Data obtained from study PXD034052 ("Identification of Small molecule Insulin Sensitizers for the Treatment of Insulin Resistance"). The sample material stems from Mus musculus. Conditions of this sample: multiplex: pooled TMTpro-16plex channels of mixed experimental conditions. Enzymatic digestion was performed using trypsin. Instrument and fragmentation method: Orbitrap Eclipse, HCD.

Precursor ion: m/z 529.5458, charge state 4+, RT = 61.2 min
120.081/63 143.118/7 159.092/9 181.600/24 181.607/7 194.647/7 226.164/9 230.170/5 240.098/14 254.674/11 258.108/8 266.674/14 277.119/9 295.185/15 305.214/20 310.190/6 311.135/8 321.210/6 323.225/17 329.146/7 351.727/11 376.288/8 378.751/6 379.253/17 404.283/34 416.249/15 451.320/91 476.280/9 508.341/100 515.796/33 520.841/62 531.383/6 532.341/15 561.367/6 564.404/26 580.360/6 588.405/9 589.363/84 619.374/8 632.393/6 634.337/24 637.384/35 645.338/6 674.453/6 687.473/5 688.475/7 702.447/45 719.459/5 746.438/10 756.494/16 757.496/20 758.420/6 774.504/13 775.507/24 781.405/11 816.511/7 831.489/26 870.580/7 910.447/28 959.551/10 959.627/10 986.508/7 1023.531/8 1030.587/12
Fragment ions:
451.320 → y(1) +K[TMTpro]
226.164 → y(1) 2+
508.341 → y(2) +G
254.674 → y(2) 2+
637.384 → y(3) +E
986.508 → y(6) +DSF
404.283 → b(1) +[TMTpro]-V
532.341 → b(2) +Q
589.363 → b(3) +G
702.447 → b(4) +L
831.489 → b(5) +E
959.551 → b(6) +Q
1030.587 → b(7) +A
619.374 → y(3)-H2O
310.190 → y(3)-H2O 2+
376.288 → a(1)
561.367 → a(3)
674.453 → a(4)
240.098 → int(EQ-H2O)
258.108 → int(EQ)
277.119 → int(FE)
311.135 → int(EQA-H2O)
329.146 → int(EQA)
120.081 → immonium F
305.214 → cleaved tag
Peptide call: [TMTpro]-VQGLEQAVDSFEGK[TMTpro] - 99%
Modifications: a TMTpro tag on the N-terminus and a TMTpro tag on K14
Chemical formula: C81[13C]14H153N19[15N]4O30
Calculated mass: 2114.1505 Da
Error: +1.7 ppm
Backbone bonds with an ion: 11 of 13
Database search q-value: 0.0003